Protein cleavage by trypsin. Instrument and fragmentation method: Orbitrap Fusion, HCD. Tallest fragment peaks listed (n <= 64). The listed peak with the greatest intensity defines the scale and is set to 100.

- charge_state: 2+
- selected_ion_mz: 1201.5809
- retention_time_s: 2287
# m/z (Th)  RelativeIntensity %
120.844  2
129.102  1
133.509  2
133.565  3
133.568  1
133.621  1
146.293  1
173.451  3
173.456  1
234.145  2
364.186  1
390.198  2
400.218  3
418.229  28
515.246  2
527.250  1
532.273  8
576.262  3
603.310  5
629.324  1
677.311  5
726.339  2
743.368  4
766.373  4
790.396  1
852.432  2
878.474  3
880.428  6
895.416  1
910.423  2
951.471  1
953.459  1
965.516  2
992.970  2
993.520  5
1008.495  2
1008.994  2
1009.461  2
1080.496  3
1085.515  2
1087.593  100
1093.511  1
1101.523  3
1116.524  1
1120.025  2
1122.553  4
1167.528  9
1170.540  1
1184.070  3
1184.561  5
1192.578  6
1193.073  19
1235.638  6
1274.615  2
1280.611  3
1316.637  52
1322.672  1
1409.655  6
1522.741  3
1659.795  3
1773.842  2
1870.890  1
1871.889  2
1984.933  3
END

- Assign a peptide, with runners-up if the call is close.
  SLGENKNHIEISANEYANPSSK
Reliability: 99%

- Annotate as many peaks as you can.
  y2 234.145
y4 418.229
y5 532.273
y6 603.310
y7 766.373
y8 895.416
y9 1009.461
y10 1080.496
y11 1167.528
y12 1280.611
y13 1409.655
y14 1522.741
y15 1659.795
y16 1773.842
y17^2+ 951.471
y18^2+ 1008.495
y20^2+ 1101.523
b6 629.324
b7 743.368
b8 880.428
b9 993.520
b10 1122.553
b11 1235.638
b12 1322.672
b17 1870.890
b18 1984.933
b18^2+ 992.970
y1-H2O 129.102
y4-H2O 400.218
y5-NH3 515.246
b7-NH3 726.339
b21-NH3^2+ 1120.025
a8 852.432
a9 965.516
prec-H2O^2+ 1192.578
prec-NH3^2+ 1193.073
y18^2+ M+1 1008.994
b17 M+1 1871.889

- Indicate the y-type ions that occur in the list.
  y2, y4, y5, y6, y7, y8, y9, y10, y11, y12, y13, y14, y15, y16, y17, y18 and y20.

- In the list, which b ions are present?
  b6, b7, b8, b9, b10, b11, b12, b17 and b18.

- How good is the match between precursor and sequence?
  Referenced to the computed m/z of 1201.5828, the error is -1.6 ppm.

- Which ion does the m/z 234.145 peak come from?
  m/z 234.145 corresponds to y2, i.e. the last 2 residues (SK), charge 1+.